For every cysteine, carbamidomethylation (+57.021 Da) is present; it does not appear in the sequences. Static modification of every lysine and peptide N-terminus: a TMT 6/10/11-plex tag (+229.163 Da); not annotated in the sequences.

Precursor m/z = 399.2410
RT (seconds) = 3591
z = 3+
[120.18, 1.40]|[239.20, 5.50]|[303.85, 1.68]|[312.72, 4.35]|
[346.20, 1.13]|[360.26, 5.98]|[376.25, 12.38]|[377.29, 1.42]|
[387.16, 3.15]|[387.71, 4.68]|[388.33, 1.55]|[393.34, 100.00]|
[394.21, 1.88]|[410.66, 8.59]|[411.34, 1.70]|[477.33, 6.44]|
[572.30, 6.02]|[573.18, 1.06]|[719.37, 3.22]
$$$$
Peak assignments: y2++ (239.20) | y3++ (312.72) | b5++ (360.26) | y1+ (376.25) | y1+ isotope (377.29) | prec-H2O+++ (393.34) | b6++ (410.66) | y2+ (477.33) | b4+ (572.30) | b4+ isotope (573.18) | b5+ (719.37)
Best match: GGLDFTK
Est. probability: 0.95
PTMs: only the fixed ones | Formula: C49[13C]8H92N10[15N]2O15 | Calculated monoisotopic mass: 1194.7014 Da | Precursor error: -0.2 ppm | Share of listed intensity explained: 90% | Bonds covered: 3 of 6 | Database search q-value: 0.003 | Precursor neutral mass: 1194.701 Da

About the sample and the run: In terms of species, the sample is from Paulinella chromatophora. Bead-beating lysis, differential centrifugation into 10 fractions plus lysate; protein aggregation capture with trypsin digestion; TMT 11-plex labelling and pooling; 8 peptide fractions by BioSPE PepFrac tips; Orbitrap Fusion Lumos. Sample conditions: material: cells; channels: 10 differential centrifugation fractions plus whole cell lysate. The peptides come from proteins digested with trypsin. MS instrument: Orbitrap Fusion Lumos | fragmentation: CID. MS2 resolution: low (0.5 m/z tolerance).